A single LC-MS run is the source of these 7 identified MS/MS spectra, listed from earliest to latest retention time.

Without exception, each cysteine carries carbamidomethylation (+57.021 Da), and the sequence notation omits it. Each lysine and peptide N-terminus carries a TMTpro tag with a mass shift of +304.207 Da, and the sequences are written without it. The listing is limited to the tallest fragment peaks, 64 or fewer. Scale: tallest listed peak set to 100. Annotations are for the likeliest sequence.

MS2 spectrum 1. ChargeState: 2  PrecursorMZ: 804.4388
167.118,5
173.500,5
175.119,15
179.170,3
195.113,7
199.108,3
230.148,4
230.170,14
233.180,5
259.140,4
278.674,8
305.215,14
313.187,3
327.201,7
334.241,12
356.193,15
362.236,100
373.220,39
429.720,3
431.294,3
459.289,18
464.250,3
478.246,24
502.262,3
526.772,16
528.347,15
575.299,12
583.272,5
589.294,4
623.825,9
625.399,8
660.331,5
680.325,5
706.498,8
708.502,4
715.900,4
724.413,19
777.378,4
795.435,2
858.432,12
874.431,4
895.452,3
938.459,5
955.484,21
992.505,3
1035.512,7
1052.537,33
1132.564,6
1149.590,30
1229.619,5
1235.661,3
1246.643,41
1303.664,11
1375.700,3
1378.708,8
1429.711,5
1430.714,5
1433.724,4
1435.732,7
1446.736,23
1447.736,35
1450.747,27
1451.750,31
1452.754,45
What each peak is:
| m/z | ion |
|---|---|
| 167.118 | internal PP-28 |
| 175.119 | y1 |
| 195.113 | internal PP |
| 199.108 | internal PT |
| 259.140 | y2-17 |
| 305.215 | tag ion |
| 334.241 | a1 |
| 356.193 | y3-17 |
| 362.236 | b1 |
| 373.220 | y3 |
| 429.720 | y8^2 |
| 431.294 | a2 |
| 459.289 | b2 |
| 464.250 | internal PPPTA |
| 478.246 | y9^2 |
| 502.262 | y4 |
| 526.772 | y10^2 |
| 528.347 | a3 |
| 575.299 | y11^2 |
| 583.272 | internal PPTASE |
| 589.294 | y5 |
| 623.825 | y12^2 |
| 660.331 | y6 |
| 795.435 | p-18^2 |
| 858.432 | y8 |
| 938.459 | y9-17 |
| 955.484 | y9 |
| 1035.512 | y10-17 |
| 1052.537 | y10 |
| 1132.564 | y11-17 |
| 1149.590 | y11 |
| 1229.619 | y12-17 |
| 1235.661 | b10 |
| 1246.643 | y12 |
Match: GPPPPPTASEPTR (0.99)

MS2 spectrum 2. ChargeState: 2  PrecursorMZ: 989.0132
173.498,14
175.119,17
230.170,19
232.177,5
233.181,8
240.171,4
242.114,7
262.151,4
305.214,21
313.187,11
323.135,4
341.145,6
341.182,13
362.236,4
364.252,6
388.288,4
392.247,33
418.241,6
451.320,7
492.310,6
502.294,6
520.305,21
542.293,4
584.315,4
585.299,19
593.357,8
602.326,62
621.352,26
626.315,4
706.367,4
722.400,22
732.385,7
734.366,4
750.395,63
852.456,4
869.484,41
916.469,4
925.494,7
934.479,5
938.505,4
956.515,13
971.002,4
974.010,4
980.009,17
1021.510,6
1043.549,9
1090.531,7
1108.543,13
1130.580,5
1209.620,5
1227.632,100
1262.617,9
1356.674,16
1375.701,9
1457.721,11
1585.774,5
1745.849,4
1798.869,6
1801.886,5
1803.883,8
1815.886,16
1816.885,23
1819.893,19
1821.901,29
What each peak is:
| m/z | ion |
|---|---|
| 175.119 | y1 |
| 242.114 | internal SPG |
| 262.151 | y2 |
| 305.214 | tag ion |
| 341.182 | internal PSGV |
| 364.252 | a1 |
| 392.247 | b1 |
| 418.241 | y4 |
| 492.310 | a2 |
| 502.294 | b2-18 |
| 520.305 | b2 |
| 584.315 | y6-18 |
| 585.299 | y6-17 |
| 593.357 | a3 |
| 602.326 | y6 |
| 621.352 | b3 |
| 722.400 | a4 |
| 732.385 | b4-18 |
| 750.395 | b4 |
| 852.456 | y9-17 |
| 869.484 | y9 |
| 916.469 | b6-18 |
| 934.479 | b6 |
| 938.505 | y10-18 |
| 956.515 | y10 |
| 980.009 | p-18^2 |
| 1021.510 | b7 |
| 1043.549 | y11 |
| 1090.531 | b8-18 |
| 1108.543 | b8 |
| 1130.580 | y12 |
| 1209.620 | y13-18 |
| 1227.632 | y13 |
| 1262.617 | b10 |
| 1356.674 | y14 |
| 1375.701 | b11 |
| 1457.721 | y15 |
| 1585.774 | y16 |
Match: SQTEPSSSPGIPSGVSR (0.99)

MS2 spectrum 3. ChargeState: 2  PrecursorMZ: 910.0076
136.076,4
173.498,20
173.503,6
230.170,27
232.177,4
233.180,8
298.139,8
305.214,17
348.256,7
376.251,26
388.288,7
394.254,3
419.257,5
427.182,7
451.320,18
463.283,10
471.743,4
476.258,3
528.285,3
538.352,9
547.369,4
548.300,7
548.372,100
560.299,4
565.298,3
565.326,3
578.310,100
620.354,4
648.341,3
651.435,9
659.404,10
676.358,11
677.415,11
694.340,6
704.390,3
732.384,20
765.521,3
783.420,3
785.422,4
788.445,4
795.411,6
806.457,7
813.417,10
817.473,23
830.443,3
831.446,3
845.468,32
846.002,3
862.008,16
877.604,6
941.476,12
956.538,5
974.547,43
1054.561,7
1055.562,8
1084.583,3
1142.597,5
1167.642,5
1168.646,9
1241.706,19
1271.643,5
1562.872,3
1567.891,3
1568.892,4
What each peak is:
| m/z | ion |
|---|---|
| 298.139 | internal PAE |
| 305.214 | tag ion |
| 348.256 | a1 |
| 376.251 | b1 |
| 427.182 | internal PAEE |
| 451.320 | y1 |
| 463.283 | b2 |
| 548.372 | y2 |
| 560.299 | b3-18 |
| 565.298 | internal PGLPAE |
| 578.310 | b3 |
| 659.404 | y3-18 |
| 677.415 | y3 |
| 704.390 | a5 |
| 732.384 | b5 |
| 788.445 | y4-18 |
| 806.457 | y4 |
| 817.473 | a6 |
| 845.468 | b6 |
| 956.538 | y6-18 |
| 974.547 | y6 |
| 1142.597 | b9 |
| 1241.706 | y9 |
| 1271.643 | b10 |
Match: ASDPGLPAEEPK (0.99)

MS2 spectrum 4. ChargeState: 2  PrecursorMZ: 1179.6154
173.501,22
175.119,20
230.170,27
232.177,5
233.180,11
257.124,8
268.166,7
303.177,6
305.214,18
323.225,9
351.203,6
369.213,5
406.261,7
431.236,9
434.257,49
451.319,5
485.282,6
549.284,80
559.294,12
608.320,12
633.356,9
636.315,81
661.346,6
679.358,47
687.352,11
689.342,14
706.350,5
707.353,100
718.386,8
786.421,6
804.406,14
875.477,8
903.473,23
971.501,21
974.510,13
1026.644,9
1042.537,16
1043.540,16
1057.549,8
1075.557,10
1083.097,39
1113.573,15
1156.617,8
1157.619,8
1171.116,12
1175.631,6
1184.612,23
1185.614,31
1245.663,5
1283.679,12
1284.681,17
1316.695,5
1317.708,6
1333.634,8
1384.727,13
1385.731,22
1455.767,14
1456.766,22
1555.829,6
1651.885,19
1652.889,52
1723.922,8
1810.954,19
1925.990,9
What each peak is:
| m/z | ion |
|---|---|
| 175.119 | y1 |
| 257.124 | internal QQ |
| 268.166 | internal APV |
| 303.177 | y2 |
| 305.214 | tag ion |
| 369.213 | internal PVAT |
| 406.261 | a1 |
| 431.236 | y3 |
| 434.257 | b1 |
| 549.284 | b2 |
| 559.294 | y4 |
| 608.320 | a3 |
| 636.315 | b3 |
| 679.358 | a4 |
| 687.352 | y5 |
| 689.342 | b4-18 |
| 707.353 | b4 |
| 786.421 | y6 |
| 804.406 | b5 |
| 875.477 | a6 |
| 903.473 | b6 |
| 971.501 | y8 |
| 974.510 | b7 |
| 1042.537 | y9 |
| 1043.540 | y9 isotope |
| 1057.549 | b8-18 |
| 1075.557 | b8 |
| 1113.573 | y10 |
| 1156.617 | b9-18 |
| 1157.619 | b9-18 isotope |
| 1171.116 | p-17^2 |
| 1184.612 | y11 |
| 1185.614 | y11 isotope |
| 1245.663 | b10 |
| 1283.679 | y12 |
| 1284.681 | y12 isotope |
| 1316.695 | b11 |
| 1317.708 | b11 isotope |
| 1384.727 | y13 |
| 1385.731 | y13 isotope |
| 1455.767 | y14 |
| 1456.766 | y14 isotope |
| 1651.885 | y16 |
Match: EDSAPVATVAAAGQVQQQQR (0.99)

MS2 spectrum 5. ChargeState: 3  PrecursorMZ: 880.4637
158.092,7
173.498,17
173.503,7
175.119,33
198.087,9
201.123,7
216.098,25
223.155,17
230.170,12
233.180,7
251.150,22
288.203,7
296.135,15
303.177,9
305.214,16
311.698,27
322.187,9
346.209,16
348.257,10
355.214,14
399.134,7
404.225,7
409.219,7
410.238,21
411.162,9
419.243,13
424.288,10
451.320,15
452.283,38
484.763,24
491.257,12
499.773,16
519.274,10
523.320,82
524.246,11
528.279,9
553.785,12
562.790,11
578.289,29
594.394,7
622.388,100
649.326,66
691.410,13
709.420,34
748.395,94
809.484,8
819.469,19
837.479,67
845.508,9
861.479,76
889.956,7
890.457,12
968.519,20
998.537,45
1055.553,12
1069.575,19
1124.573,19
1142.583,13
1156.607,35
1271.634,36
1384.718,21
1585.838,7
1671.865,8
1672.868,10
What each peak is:
| m/z | ion |
|---|---|
| 158.092 | y1-17 |
| 175.119 | y1 |
| 198.087 | internal SQ-18 |
| 201.123 | internal SL |
| 216.098 | internal SQ |
| 223.155 | internal HL-28 |
| 251.150 | internal HL |
| 296.135 | internal SAH |
| 303.177 | y2 |
| 305.214 | tag ion |
| 322.187 | internal AHL |
| 404.225 | y3 |
| 409.219 | internal SAHL |
| 411.162 | internal DSAH |
| 424.288 | a1 |
| 452.283 | b1 |
| 491.257 | y4 |
| 499.773 | y9^2 |
| 523.320 | b2 |
| 578.289 | y5 |
| 594.394 | a3 |
| 622.388 | b3 |
| 649.326 | y6 |
| 691.410 | b4-18 |
| 709.420 | b4 |
| 748.395 | y7 |
| 809.484 | a5 |
| 819.469 | b5-18 |
| 837.479 | b5 |
| 861.479 | y8 |
| 889.956 | b14^2 |
| 890.457 | b14^2 isotope |
| 968.519 | b6 |
| 998.537 | y9 |
| 1055.553 | b7 |
| 1069.575 | y10 |
| 1124.573 | b8-18 |
| 1142.583 | b8 |
| 1156.607 | y11 |
| 1271.634 | y12 |
| 1384.718 | y13 |
| 1671.865 | y16 |
| 1672.868 | y16 isotope |
Match: FAVSQMSSLLDSAHLVASSTQR (0.99)

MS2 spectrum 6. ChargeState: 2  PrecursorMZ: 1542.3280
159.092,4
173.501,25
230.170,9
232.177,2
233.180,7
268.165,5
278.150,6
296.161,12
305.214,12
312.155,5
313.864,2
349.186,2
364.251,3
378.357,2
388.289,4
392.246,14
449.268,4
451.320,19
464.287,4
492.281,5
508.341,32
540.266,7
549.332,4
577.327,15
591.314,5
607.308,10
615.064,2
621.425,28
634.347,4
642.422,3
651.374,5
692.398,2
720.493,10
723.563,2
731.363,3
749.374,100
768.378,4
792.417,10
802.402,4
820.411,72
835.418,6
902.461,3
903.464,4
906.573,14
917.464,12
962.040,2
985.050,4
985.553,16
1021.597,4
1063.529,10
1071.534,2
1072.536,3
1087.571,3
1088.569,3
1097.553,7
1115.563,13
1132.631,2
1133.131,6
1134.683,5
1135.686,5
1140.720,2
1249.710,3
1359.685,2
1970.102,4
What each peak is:
| m/z | ion |
|---|---|
| 159.092 | W immonium |
| 278.150 | internal PPT-18 |
| 296.161 | internal PPT |
| 305.214 | tag ion |
| 312.155 | internal PVD |
| 364.251 | a1 |
| 392.246 | b1 |
| 449.268 | b2 |
| 451.320 | y1 |
| 492.281 | internal PPTPV |
| 508.341 | y2 |
| 540.266 | internal PVDLD |
| 549.332 | a3 |
| 577.327 | b3 |
| 591.314 | internal PPTPPT |
| 607.308 | internal PPTPVD |
| 621.425 | y3 |
| 634.347 | b4 |
| 720.493 | y4 |
| 731.363 | b5-18 |
| 749.374 | b5 |
| 792.417 | a6 |
| 802.402 | b6-18 |
| 820.411 | b6 |
| 906.573 | y5 |
| 917.464 | b7 |
| 985.050 | y15^2 |
| 1021.597 | y6 |
| 1087.571 | a9 |
| 1088.569 | a9 isotope |
| 1097.553 | b9-18 |
| 1115.563 | b9 |
| 1132.631 | y18^2 |
| 1133.131 | y18^2 isotope |
| 1134.683 | y7 |
| 1135.686 | y7 isotope |
| 1249.710 | y8 |
Match: SGQGDAPPTPPTPVDLDLDWVLGK (0.99)

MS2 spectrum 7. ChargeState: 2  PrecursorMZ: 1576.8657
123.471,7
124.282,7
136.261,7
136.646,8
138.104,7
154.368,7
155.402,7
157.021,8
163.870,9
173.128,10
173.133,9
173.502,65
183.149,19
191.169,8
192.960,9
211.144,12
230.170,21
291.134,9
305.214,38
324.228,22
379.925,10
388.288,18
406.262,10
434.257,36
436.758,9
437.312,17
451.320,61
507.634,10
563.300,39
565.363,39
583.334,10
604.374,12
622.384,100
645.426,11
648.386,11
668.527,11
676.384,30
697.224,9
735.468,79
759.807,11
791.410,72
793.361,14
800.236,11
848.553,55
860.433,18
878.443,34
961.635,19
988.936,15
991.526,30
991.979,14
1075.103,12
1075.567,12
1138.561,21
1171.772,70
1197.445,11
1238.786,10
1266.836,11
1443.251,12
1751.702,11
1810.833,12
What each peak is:
| m/z | ion |
|---|---|
| 183.149 | internal PI-28 |
| 211.144 | internal PI |
| 305.214 | tag ion |
| 324.228 | internal PIL |
| 406.262 | a1 |
| 434.257 | b1 |
| 437.312 | internal PILI |
| 451.320 | y1 |
| 563.300 | b2 |
| 565.363 | y2 |
| 604.374 | y3-18 |
| 622.384 | y3 |
| 648.386 | a3 |
| 676.384 | b3 |
| 735.468 | y4 |
| 791.410 | b4 |
| 848.553 | y5 |
| 860.433 | b5-18 |
| 878.443 | b5 |
| 961.635 | y6 |
| 991.526 | b6 |
| 1138.561 | b7 |
| 1171.772 | y8 |
Match: EELDSLM[Oxidation]TDETIANVPILILGNK (0.99)

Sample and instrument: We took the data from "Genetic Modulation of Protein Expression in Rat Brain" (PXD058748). The sample analysed here came from Rattus norvegicus. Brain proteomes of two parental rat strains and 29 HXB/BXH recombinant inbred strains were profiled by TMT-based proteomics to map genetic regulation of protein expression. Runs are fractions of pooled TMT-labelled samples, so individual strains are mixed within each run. Sample conditions: material: whole brain. Protein cleavage by trypsin. MS instrument: Orbitrap Fusion | fragmentation: HCD.